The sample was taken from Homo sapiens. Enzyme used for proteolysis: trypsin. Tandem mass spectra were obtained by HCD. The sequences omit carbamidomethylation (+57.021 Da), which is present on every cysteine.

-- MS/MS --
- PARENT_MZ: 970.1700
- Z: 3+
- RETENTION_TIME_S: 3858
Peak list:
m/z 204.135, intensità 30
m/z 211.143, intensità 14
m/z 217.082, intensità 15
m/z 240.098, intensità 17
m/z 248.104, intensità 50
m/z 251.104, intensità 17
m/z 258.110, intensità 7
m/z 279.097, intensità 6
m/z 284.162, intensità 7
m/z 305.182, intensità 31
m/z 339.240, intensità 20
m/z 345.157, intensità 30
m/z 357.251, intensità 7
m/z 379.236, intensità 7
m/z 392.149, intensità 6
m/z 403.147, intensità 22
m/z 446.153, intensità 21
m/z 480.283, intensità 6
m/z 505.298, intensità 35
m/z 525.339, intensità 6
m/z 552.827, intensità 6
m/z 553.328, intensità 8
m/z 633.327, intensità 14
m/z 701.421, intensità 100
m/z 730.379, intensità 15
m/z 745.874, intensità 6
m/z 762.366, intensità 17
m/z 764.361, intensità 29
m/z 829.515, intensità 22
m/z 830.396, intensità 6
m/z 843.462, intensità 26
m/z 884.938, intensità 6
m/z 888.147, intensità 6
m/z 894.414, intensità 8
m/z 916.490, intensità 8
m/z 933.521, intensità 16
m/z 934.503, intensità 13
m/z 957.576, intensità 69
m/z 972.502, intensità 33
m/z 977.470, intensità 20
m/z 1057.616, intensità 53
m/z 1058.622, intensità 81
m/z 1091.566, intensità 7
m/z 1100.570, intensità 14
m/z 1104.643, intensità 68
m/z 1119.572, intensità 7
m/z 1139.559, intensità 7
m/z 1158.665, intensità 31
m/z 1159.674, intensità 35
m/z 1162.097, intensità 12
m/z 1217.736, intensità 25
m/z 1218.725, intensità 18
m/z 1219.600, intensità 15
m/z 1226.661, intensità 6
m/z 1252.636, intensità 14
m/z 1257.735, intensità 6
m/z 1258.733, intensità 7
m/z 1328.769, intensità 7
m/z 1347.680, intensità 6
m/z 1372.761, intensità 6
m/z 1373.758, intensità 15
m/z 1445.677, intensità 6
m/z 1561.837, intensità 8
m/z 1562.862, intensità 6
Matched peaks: 204.135 [y2+]; 211.143 [internal PI]; 217.082 [internal SE]; 240.098 [internal EQ-H2O]; 248.104 [b2+]; 258.110 [internal EQ]; 284.162 [internal PVS]; 305.182 [y3+]; 339.240 [internal PIK]; 345.157 [b3+]; 505.298 [y5+]; 552.827 [y11++]; 553.328 [y11++ isotope]; 701.421 [y7+]; 730.379 [internal PIKEDF]; 829.515 [y8+]; 830.396 [b7+]; 957.576 [y10+]; 977.470 [b8+]; 1104.643 [y11+]; 1162.097 [y21++]; 1217.736 [y12+]; 1219.600 [b10+]; 1328.769 [y13-NH3+]
Putative IDs:
#1 (carb)-GFPIKEDFLEQSEQLFGAKPVSLTGK	90%
Mods: carbamylation on the N-terminus
Formula: C133H206N32O41
Explained intensity: 51%
Precursor neutral mass: 2907.488 Da